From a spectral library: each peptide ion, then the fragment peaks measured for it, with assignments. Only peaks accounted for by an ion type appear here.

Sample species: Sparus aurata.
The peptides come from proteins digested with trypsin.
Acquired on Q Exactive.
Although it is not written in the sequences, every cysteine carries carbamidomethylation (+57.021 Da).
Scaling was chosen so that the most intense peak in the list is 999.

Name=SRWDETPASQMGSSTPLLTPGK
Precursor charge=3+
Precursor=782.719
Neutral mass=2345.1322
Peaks
169.096	314 [int(PA)]
204.133	152 [y2]
211.143	137 [int(PL)]
216.097	217 [int(SQ)]
301.185	999 [y3]
402.232	418 [y4]
472.214	144 [b8^2]
674.286	200 [b5]
725.451	386 [y7]
757.320	162 [b6-H2O]
775.332	814 [b6]
913.529	170 [y9]
943.422	390 [b8]
1030.449	165 [b9]
1057.583	519 [y11]
1158.508	279 [b10]
1188.617	224 [y12]
How sure: 99%

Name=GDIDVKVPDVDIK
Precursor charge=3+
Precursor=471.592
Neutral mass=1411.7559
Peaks
129.102	999 [y1-H2O]
130.086	157 [y1-NH3]
145.060	129 [a2]
147.112	341 [y1]
173.055	145 [b2]
260.196	378 [y2]
427.181	292 [int(PDVD)]
442.264	151 [int(DVKV)]
474.291	111 [y4]
564.319	100 [y10^2]
686.369	546 [y6]
785.437	172 [y7]
How sure: 99%